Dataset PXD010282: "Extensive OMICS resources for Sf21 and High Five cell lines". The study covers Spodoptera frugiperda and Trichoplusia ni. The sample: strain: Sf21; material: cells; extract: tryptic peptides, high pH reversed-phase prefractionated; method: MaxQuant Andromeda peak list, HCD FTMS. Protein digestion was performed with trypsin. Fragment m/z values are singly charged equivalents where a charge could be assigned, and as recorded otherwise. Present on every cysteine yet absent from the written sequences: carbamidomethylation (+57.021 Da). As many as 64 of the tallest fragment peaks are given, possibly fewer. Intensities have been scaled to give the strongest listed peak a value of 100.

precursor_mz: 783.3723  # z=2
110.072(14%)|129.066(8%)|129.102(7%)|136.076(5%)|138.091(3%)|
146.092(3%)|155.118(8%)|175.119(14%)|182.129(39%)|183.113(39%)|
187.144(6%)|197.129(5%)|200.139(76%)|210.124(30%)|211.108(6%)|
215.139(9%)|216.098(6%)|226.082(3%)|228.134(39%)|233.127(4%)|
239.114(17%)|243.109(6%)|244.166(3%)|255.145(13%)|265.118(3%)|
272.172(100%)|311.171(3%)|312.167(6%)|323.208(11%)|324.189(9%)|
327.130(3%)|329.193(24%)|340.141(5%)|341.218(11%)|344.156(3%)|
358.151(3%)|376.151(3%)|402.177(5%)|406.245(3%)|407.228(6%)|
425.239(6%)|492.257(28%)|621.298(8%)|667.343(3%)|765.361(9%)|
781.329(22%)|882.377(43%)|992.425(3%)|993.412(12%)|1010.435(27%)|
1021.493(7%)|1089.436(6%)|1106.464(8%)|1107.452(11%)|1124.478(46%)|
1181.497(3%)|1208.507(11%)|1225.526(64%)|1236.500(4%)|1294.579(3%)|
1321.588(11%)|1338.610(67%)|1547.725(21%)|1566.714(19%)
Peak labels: 175.119 y1 +R, 272.172 y2 +P, 329.193 y3 +G, 492.257 y4 +Y, 621.298 y5 +E, 781.329 y6 +C, 882.377 y7 +T, 1010.435 y8 +Q, 1124.478 y9 +N, 1225.526 y10 +T, 1338.610 y11 +L, 228.134 b2 +QV, 341.218 b3 +L, 1294.579 b11, 255.145 y2-NH3, 312.167 y3-NH3, 992.425 y8-H2O, 993.412 y8-NH3, 1106.464 y9-H2O, 1107.452 y9-NH3, 1208.507 y10-NH3, 1321.588 y11-NH3, 210.124 b2-H2O, 211.108 b2-NH3, 323.208 b3-H2O, 324.189 b3-NH3, 425.239 b4-NH3, 667.343 b6-NH3, 200.139 a2, 187.144 internal LT-CO, 197.129 internal LT-H2O, 215.139 internal LT, 216.098 internal TN, 243.109 internal NQ, 344.156 internal TNQ, 136.076 imm(Y)
Matches: {"QVLTNQTCEYGPR": "confident, 99%"}
Modifications: only the fixed ones | Calculated mass: 1564.7304 Da | Error: -0.2 ppm | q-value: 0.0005 | Measured neutral mass: 1564.730 Da | Peptide ends: one end was not made by the enzyme